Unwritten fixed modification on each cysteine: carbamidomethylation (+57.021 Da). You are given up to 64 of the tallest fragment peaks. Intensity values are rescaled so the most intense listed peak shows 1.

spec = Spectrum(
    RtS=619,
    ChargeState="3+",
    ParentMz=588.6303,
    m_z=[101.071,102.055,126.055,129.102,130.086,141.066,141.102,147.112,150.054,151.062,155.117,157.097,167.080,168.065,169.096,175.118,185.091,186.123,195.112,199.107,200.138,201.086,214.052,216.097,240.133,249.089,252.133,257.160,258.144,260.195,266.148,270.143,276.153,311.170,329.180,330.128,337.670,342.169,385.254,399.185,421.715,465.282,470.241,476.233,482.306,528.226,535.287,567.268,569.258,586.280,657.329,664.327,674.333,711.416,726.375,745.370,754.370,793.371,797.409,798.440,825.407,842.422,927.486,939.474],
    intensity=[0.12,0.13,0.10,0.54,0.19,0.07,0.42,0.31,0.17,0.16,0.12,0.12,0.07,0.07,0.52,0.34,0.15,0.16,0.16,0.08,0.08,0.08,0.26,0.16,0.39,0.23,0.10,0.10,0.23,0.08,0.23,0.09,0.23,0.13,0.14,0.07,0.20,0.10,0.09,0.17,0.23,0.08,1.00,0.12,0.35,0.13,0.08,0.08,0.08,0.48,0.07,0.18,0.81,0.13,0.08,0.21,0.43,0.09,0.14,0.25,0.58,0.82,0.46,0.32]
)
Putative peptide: KQEEAPAAPPAPTAEEK
Match probability: 0.99
Formula: C76H122N20O28 | Precursor error: -2.6 ppm | Explained intensity: 71% | Cleavages seen: 11 of 16 | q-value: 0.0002 | Precursor neutral mass: 1762.869 Da | Residues whose order the peaks leave open: K1-Q2, E3-A5, P12-T13, A14-E15
Fragment matches: 101.071 (immonium Q), 102.055 (immonium E), 129.102 (y_1-18), 130.086 (y_1-17), 141.102 (internal AP-28), 147.112 (y_1), 169.096 (internal AP), 185.091 (b_3-17^2), 195.112 (internal PP), 199.107 (internal PT), 201.086 (internal EA), 240.133 (b_2-17), 252.133 (internal APT-18), 257.160 (b_2), 258.144 (y_2-18), 266.148 (internal APP), 270.143 (internal APT), 276.153 (y_2), 311.170 (internal APAA), 330.128 (internal EEA), 337.670 (y_6^2), 342.169 (b_6^2), 399.185 (internal PTAE), 421.715 (y_8^2), 470.241 (y_9^2), 476.233 (y_4), 528.226 (internal PTAEE), 535.287 (internal PPAPTA), 569.258 (b_5-17), 586.280 (b_5), 674.333 (y_6), 726.375 (a_7), 745.370 (y_7), 754.370 (b_7), 797.409 (a_8), 825.407 (b_8), 842.422 (y_8), 939.474 (y_9)

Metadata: Proteolytic enzyme: trypsin. MS instrument: Q Exactive HF | fragmentation: HCD.